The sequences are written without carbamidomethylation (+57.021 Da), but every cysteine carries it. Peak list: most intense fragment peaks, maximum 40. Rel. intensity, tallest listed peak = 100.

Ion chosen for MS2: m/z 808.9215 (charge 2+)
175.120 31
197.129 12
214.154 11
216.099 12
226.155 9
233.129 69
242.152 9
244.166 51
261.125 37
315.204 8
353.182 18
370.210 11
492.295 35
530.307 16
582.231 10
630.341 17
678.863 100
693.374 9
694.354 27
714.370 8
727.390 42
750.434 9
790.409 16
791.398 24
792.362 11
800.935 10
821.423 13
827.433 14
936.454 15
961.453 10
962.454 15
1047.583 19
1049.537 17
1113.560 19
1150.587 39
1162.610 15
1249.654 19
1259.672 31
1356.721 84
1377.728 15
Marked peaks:
244.166,y2
315.204,y3
1047.583,y10
1162.610,y11
1259.672,y12
630.341,y12^2
1356.721,y13
678.863,y13^2
727.390,y14^2
261.125,b2
226.155,y2-H2O
233.129,a2
216.099,internal SQ
ID: YPPPN[+0.9840]GYIAISQAPK (confidence 99%)
Modified residues: deamidation on N5; Molecular formula: C76H113N17O22; Precursor mass error: +2.4 ppm; Share of listed intensity explained: 53%; Bond coverage: 7 of 14; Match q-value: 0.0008; From protein: ATP-dependent RNA helicase (A0A8R2QYR7); Residues: 246-260; Order not fixed by the main ion series: G6-Q12, P14-K15

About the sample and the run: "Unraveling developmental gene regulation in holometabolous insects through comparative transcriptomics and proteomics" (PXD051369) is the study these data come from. The origin of the sample is Bombyx mori. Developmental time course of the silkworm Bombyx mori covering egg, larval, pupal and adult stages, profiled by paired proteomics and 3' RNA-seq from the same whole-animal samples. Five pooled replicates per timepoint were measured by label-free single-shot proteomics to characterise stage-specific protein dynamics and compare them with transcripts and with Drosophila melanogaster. Recorded for this sample: material: whole animal; time: pupa, day 3 post-pupation; stage: pupa. Peptides were produced with trypsin as the protease. The peptide ions were fragmented by HCD; the mass spectrometer was Orbitrap Exploris 480.